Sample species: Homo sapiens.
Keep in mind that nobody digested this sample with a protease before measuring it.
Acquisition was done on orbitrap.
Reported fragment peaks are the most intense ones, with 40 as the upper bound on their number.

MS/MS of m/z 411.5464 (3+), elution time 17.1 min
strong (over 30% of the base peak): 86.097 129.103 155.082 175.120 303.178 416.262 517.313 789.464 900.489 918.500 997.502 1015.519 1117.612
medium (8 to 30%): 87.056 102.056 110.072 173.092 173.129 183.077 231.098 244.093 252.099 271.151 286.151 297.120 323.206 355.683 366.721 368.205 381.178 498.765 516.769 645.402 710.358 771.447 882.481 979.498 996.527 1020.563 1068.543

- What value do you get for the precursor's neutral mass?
  1231.617 Da; that is (m/z − 1.00728) times 3.

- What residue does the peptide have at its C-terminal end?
  It is arginine (R).

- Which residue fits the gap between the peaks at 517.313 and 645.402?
  That is a gap of 128.089, so it matches lysine (K) (residue mass 128.095).

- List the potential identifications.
  EANEGSKTLQR 99%

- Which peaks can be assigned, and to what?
  Imm-L/I 86.097 | Imm-N 87.056 | a1 102.056 | a2 173.092 | y1 175.120 | b2-H2O 183.077 | int(NE) 244.093 | y2-NH3 286.151 | b3-H2O 297.120 | y2 303.178 | y5 2+ 323.206 | y6 2+ 366.721 | y3 416.262 | y9 2+ 516.769 | y4 517.313 | y5 645.402 | y7-H2O 771.447 | y7 789.464 | y8-H2O 900.489 | y8 918.500 | y9-NH3 1015.519

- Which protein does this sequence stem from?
  Cytohesin-2 (CYTH2, Q99418), residues 51 to 61.

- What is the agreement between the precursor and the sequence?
  We calculate m/z 411.5458, so the error is +1.4 ppm.

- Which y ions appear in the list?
  y1, y2, y3, y4, y5, y6, y7, y8 and y9.

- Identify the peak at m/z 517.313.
  m/z 517.313 is identified as y4, representing the last 4 residues (TLQR), charge 1+.